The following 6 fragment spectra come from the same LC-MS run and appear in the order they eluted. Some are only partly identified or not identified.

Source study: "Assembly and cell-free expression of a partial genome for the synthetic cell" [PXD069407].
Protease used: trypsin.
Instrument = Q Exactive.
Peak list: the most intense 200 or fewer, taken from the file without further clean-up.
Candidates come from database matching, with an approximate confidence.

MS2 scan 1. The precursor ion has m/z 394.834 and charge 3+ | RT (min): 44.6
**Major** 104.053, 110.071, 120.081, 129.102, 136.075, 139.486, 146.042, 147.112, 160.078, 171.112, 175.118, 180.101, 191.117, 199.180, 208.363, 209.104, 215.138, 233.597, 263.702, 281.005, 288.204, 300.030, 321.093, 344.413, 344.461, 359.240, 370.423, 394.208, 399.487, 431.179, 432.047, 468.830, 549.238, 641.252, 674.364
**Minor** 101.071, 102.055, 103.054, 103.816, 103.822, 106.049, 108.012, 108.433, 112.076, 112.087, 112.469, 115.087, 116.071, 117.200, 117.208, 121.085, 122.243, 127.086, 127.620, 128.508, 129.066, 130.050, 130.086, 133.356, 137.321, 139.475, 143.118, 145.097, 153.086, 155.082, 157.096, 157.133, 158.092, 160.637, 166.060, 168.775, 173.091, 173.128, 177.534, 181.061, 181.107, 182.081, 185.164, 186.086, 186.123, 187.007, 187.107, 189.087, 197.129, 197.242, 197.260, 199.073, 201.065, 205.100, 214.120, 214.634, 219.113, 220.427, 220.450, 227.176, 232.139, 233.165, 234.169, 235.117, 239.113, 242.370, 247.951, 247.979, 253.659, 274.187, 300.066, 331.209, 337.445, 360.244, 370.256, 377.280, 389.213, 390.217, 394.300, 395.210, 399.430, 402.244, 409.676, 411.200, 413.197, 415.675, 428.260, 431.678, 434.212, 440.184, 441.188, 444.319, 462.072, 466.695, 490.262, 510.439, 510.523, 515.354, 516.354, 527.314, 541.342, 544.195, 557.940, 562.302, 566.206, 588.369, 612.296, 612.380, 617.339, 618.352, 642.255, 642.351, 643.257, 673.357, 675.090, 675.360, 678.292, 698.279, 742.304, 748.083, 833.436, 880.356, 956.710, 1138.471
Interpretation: MTAHTPC[Cysteinyl]FR
ID confidence: very low, 35%
Explained peaks: 175.118 y1 +R, 544.195 y3 +C[Cysteinyl]F, 641.252 y4 +P, 742.304 y5 +T, 440.184 y6 2+ +H, 158.092 y1-NH3, 153.086 y2-NH3 2+, 431.179 y6-H2O 2+, 466.695 y7-H2O 2+, 205.100 a2, 411.200 internal TAHT, 104.053 immonium M, 110.071 immonium H, 112.087 immonium R-NH3, 120.081 immonium F, 121.085 immonium F isotope, 431.678 y6-H2O 2+ isotope, 642.255 y4 isotope, 643.257 y4 2nd isotope

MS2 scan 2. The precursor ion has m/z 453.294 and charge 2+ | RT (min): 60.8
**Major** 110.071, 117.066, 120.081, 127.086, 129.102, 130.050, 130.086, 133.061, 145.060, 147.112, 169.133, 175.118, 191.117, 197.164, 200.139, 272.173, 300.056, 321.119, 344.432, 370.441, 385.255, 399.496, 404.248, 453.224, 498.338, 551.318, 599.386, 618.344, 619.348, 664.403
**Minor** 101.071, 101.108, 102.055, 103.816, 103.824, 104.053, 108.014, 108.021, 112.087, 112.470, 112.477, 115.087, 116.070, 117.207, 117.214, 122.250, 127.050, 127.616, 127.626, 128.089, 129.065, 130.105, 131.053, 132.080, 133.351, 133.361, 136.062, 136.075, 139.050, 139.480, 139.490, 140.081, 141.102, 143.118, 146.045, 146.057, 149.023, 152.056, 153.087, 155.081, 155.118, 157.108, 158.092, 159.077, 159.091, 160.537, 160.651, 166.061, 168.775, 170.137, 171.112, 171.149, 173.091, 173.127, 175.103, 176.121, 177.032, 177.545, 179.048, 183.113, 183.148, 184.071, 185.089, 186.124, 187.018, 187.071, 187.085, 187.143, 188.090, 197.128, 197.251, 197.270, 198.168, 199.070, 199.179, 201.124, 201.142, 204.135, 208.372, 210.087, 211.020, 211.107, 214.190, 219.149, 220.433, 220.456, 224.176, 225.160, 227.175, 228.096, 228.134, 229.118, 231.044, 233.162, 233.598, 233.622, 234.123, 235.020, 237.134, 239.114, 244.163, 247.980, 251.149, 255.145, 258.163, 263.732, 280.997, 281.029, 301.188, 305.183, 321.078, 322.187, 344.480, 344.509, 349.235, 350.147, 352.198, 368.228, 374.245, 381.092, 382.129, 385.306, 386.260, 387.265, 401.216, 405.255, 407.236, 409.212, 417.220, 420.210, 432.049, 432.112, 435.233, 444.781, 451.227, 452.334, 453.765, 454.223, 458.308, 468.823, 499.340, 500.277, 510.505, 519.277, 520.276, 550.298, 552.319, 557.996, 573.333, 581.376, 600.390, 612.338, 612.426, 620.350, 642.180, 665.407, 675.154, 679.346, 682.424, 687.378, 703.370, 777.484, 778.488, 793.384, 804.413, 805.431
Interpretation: KILFVGTK
ID confidence: fairly high, 90%
Modifications: none; Protein match: Small ribosomal subunit protein uS2 (rpsB, P0A7V2); Cleavage: one end was not made by the enzyme; Residues the ladder does not order: G6-T7
Explained peaks: 147.112 y1 +K, 305.183 y3 +GT, 404.248 y4 +V, 551.318 y5 +F, 664.403 y6 +L, 777.484 y7 +I, 129.102 y1-H2O, 130.086 y1-NH3, 224.176 b2-H2O, 225.160 b2-NH3, 101.108 a1, 214.190 a2, 444.781 precursor-NH3 2+, 120.081 immonium F, 130.105 y1-H2O isotope, 405.255 y4 isotope, 552.319 y5 isotope, 665.407 y6 isotope, 778.488 y7 isotope

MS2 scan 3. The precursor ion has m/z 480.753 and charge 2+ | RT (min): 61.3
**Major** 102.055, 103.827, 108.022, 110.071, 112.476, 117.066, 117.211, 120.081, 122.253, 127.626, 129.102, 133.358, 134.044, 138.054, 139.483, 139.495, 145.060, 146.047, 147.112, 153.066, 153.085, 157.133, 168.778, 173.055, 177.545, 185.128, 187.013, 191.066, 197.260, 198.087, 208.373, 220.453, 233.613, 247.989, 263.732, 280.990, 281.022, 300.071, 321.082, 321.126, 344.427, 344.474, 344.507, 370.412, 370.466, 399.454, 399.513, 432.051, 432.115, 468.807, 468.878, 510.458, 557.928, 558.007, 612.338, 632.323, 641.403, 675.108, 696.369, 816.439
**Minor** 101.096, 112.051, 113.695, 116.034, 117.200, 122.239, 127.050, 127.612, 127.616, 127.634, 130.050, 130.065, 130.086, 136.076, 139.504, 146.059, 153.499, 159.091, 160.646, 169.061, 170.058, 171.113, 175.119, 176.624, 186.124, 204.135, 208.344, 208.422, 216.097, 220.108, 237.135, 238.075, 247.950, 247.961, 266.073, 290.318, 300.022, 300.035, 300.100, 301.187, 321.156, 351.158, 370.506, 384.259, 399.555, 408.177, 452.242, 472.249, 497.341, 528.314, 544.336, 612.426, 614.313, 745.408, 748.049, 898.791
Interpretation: GSALKALEGD
ID confidence: high, 99%
Modifications: none; Protein match: Elongation factor Tu (tufA, P0A6N3); Cleavage: one end was not made by the enzyme; Residues the ladder does not order: K5-A6
Explained peaks: 134.044 y1 +D, 191.066 y2 +G, 632.323 y6, 745.408 y7 +L, 816.439 y8 +A, 452.242 y9 2+ +S, 145.060 b2 +GS, 216.097 b3 +A, 528.314 b6 +LKA, 641.403 b7 +L, 116.034 y1-H2O, 173.055 y2-H2O, 614.313 y6-H2O, 127.050 b2-H2O, 198.087 b3-H2O, 117.066 a2, 384.259 internal ALKA, 102.055 immonium E

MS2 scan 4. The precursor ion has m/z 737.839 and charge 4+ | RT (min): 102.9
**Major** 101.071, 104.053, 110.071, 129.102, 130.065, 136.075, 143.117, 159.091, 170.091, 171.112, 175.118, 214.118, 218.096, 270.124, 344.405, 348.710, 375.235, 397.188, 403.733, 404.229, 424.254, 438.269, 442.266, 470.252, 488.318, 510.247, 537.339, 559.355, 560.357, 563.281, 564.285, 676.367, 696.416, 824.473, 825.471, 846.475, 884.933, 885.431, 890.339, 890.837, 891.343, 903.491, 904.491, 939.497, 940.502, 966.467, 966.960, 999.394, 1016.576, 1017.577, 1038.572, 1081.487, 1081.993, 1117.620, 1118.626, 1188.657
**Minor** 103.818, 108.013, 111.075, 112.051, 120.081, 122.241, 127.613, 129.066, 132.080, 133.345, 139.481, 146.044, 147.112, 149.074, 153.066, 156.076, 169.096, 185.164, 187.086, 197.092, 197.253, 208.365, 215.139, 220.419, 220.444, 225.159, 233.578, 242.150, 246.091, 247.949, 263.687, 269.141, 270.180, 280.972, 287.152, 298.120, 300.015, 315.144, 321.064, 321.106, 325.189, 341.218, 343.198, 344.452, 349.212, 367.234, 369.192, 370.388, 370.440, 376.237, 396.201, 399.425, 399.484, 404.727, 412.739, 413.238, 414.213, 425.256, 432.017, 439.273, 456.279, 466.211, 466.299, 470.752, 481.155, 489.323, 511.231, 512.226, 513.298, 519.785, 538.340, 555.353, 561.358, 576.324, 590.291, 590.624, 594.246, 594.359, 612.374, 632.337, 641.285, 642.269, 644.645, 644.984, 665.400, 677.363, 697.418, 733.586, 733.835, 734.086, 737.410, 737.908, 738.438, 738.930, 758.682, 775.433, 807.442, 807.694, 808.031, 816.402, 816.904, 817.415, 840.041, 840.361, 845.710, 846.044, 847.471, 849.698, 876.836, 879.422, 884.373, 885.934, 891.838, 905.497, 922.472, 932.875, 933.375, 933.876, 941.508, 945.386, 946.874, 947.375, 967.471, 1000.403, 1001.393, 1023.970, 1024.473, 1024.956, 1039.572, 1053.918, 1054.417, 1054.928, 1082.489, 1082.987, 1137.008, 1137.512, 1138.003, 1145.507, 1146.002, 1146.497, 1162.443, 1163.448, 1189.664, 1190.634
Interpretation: QWVNMQD[Dehydrated]DYH[Oxidation]CIYCIVDQHAITVR
ID confidence: low, 40%
Explained peaks: 175.118 y1 +R, 375.235 y3 +TV, 488.318 y4 +I, 559.355 y5 +A, 696.416 y6 +H, 348.710 y6 2+, 824.473 y7 +Q, 412.739 y7 2+, 939.497 y8 +D, 470.252 y8 2+, 1038.572 y9 +V, 519.785 y9 2+, 576.324 y10 2+ +I, 1081.487 y18 2+, 1145.507 y19 2+ +Q, 807.694 y20 3+ +M, 845.710 y21 3+ +N, 315.144 b2 +QW, 414.213 b3 +V, 884.373 b7, 999.394 b8 +D, 1162.443 b9 +Y, 807.442 y7-NH3, 403.733 y7-H2O 2+, 404.229 y7-NH3 2+, 922.472 y8-NH3, 884.933 y15-H2O 2+, 966.467 y16-H2O 2+, 1023.970 y17-H2O 2+, 1137.008 y19-NH3 2+, 298.120 b2-NH3, 396.201 b3-H2O, 397.188 b3-NH3, 510.247 b4-H2O, 511.231 b4-NH3, 641.285 b5-H2O, 642.269 b5-NH3, 890.339 b14-H2O 2+, 946.874 b15-H2O 2+, 1053.918 b17-H2O 2+, 101.071 a1, 287.152 a2, 733.586 precursor-NH3 4+, 214.118 internal VN, 215.139 internal IT, 218.096 internal NM-CO, 246.091 internal NM, 104.053 immonium M, 110.071 immonium H, 136.075 immonium Y, 159.091 immonium W, 111.075 immonium H isotope, 349.212 y6 2+ isotope, 376.237 y3 isotope, 404.727 y7-NH3 2+ isotope, 413.238 y7 2+ isotope, 470.752 y8 2+ isotope, 489.323 y4 isotope, 560.357 y5 isotope, 561.358 y5 2nd isotope, 697.418 y6 isotope, 733.835 precursor-NH3 4+ isotope, 734.086 precursor-NH3 4+ 2nd isotope, 808.031 y20 3+ isotope, 825.471 y7 isotope, 846.044 y21 3+ isotope, 885.431 y15-H2O 2+ isotope, 885.934 y15-H2O 2+ 2nd isotope, 890.837 b14-H2O 2+ isotope, 891.343 b14-H2O 2+ 2nd isotope, 891.838 b14-H2O 2+ 3rd isotope, 940.502 y8 isotope, 941.508 y8 2nd isotope, 947.375 b15-H2O 2+ isotope, 966.960 y16-H2O 2+ isotope, 1000.403 b8 isotope, 1024.473 y17-H2O 2+ isotope, 1039.572 y9 isotope, 1054.417 b17-H2O 2+ isotope, 1054.928 b17-H2O 2+ 2nd isotope, 1081.993 y18 2+ isotope, 1082.489 y18 2+ 2nd isotope, 1082.987 y18 2+ 3rd isotope, 1137.512 y19-NH3 2+ isotope, 1146.002 y19 2+ isotope, 1146.497 y19 2+ 2nd isotope, 1163.448 b9 isotope

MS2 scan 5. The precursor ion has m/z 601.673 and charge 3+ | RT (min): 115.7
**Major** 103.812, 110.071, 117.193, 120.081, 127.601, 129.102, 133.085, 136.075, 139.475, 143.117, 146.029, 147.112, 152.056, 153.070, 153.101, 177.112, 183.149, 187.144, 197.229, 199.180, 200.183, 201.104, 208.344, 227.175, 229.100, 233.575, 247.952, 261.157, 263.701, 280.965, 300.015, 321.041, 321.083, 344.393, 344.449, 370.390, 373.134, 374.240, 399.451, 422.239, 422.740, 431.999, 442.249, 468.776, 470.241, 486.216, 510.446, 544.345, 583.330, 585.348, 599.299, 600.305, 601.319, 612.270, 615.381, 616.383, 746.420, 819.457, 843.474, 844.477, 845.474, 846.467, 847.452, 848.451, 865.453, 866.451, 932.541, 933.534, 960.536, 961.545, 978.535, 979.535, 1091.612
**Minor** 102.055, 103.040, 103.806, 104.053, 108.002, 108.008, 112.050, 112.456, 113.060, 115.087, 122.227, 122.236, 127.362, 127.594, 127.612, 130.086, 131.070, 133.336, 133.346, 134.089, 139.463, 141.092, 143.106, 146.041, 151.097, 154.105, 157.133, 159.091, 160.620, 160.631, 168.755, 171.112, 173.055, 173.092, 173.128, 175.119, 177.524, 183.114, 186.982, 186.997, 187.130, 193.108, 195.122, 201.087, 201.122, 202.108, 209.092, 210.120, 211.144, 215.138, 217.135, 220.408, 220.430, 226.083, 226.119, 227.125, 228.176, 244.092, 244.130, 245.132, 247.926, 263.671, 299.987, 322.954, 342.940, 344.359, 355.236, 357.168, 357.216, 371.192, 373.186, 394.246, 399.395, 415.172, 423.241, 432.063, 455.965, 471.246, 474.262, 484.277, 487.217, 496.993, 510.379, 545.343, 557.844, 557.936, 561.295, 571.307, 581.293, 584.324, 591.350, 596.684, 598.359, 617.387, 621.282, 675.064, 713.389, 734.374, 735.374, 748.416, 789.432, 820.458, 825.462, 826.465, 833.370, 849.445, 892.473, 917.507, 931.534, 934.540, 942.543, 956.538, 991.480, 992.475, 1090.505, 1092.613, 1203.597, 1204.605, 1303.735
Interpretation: IIDGAELLIPMAGLINK with a sodium ion in place of a proton (+21.982 Da); the site is not settled
ID confidence: fairly high, 90%
Protein match: Valine--tRNA ligase (valS, Q8XCB3)
Explained peaks: 147.112 y1 +K, 261.157 y2 +N, 374.240 y3 +I, 544.345 y5 +GL, 615.381 y6 +A, 746.420 y7 +M, 843.474 y8 +P, 422.239 y8 2+, 227.175 b2 +II, 621.282 b6, 734.374 b7 +L, 847.452 b8 +L, 960.536 b9 +I, 129.102 y1-H2O, 130.086 y1-NH3, 244.130 y2-NH3, 357.216 y3-NH3, 598.359 y6-NH3, 199.180 a2, 819.457 a8, 932.541 a9, 355.236 internal AGLI, 371.192 internal GAEL, 470.241 internal PMAGL, 583.330 internal PMAGLI, 102.055 immonium E, 104.053 immonium M, 200.183 a2 isotope, 228.176 b2 isotope, 422.740 y8 2+ isotope, 423.241 y8 2+ 2nd isotope, 471.246 internal PMAGL isotope, 545.343 y5 isotope, 616.383 y6 isotope, 617.387 y6 2nd isotope, 735.374 b7 isotope, 820.458 a8 isotope, 844.477 y8 isotope, 845.474 y8 2nd isotope, 848.451 b8 isotope, 961.545 b9 isotope

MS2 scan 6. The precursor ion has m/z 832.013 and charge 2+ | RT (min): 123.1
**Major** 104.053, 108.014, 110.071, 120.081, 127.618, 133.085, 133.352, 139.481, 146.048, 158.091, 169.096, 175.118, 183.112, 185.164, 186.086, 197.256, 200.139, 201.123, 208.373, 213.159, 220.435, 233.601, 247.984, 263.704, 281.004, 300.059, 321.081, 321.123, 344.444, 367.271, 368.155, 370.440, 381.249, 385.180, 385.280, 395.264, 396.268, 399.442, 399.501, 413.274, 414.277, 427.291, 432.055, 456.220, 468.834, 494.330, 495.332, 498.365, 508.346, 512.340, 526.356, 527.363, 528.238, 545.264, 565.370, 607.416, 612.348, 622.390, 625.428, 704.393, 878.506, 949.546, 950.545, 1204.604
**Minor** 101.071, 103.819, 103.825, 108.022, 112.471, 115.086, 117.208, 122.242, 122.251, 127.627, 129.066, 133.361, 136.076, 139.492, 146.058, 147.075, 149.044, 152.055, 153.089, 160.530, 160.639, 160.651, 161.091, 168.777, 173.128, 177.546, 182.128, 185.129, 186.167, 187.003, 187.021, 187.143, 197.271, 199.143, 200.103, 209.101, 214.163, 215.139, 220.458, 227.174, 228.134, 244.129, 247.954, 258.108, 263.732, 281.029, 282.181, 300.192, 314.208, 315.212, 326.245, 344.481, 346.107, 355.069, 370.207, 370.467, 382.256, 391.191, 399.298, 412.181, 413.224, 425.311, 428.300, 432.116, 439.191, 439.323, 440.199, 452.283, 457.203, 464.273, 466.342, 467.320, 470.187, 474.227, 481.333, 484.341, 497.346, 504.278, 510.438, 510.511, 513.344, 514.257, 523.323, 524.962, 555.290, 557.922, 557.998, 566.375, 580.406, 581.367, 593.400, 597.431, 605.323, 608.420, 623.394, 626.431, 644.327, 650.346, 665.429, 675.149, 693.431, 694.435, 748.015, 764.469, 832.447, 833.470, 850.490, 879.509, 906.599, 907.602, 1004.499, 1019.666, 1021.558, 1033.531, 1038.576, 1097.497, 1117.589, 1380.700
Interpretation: VLSLLVPALLVAGAANAA
ID confidence: high, 99%
Modifications: none; Protein match: Outer membrane porin C (ompC, Q8XE41); Cleavage: one end was not made by the enzyme; Residues the ladder does not order: V1-L2, P7-L9, G13-N16
Explained peaks: 161.091 y2 +AA, 474.227 y6, 545.264 y7 +A, 644.327 y8 +V, 1038.576 y12, 213.159 b2 +VL, 300.192 b3 +S, 413.274 b4 +L, 526.356 b5 +L, 625.428 b6 +V, 906.599 b9 +PAL, 258.108 y3-NH3, 457.203 y6-NH3, 528.238 y7-NH3, 1021.558 y12-NH3, 282.181 b3-H2O, 395.264 b4-H2O, 508.346 b5-H2O, 607.416 b6-H2O, 185.164 a2, 385.280 a4, 498.365 a5, 597.431 a6, 200.103 internal AGA, 228.134 internal VAG, 314.208 internal LSL, 381.249 internal LVPA, 427.291 internal LSLL, 494.330 internal PALLV, 565.370 internal PALLVA, 186.167 a2 isotope, 214.163 b2 isotope, 382.256 internal LVPA isotope, 396.268 b4-H2O isotope, 414.277 b4 isotope, 495.332 internal PALLV isotope, 527.363 b5 isotope, 566.375 internal PALLVA isotope, 608.420 b6-H2O isotope, 626.431 b6 isotope, 907.602 b9 isotope